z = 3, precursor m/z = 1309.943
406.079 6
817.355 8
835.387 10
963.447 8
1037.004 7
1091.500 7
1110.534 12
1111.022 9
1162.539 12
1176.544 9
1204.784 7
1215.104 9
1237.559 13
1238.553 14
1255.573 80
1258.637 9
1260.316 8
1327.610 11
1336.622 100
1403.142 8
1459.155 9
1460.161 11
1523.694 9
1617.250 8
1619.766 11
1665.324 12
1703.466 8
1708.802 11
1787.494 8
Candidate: VSAPPGSSAQQNMPPQMM(ox)GGPIQASAEVAQQGTMWQGR with an M+1 precursor
ID confidence: 0.60
Alternative assignments: other (0.40)
Precursor neutral mass: 3926.807 Da (M+1 peak)
Ion assignments: 835.387 is y7, 963.447 is y8, 1091.500 is y9, 1162.539 is y10, 1619.766 is y15, 1336.622 is y25^2, 1459.155 is y27^2, 1255.573 is b13, 1327.610 is y25-18^2, 1237.559 is b13-18, 1238.553 is b13-17

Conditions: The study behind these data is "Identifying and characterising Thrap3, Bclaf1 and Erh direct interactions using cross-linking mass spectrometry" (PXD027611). The origin of the sample is Mus musculus. Conditions of this sample: strain: mouse embryonic stem cells; material: nuclear extract; treatment: DSSO cross-linking; extract: anti-ARID1A immunoprecipitation, high-pH reversed-phase fractionated. Peptides were generated by digestion with trypsin. Run on Orbitrap Fusion Lumos, fragmented with CID.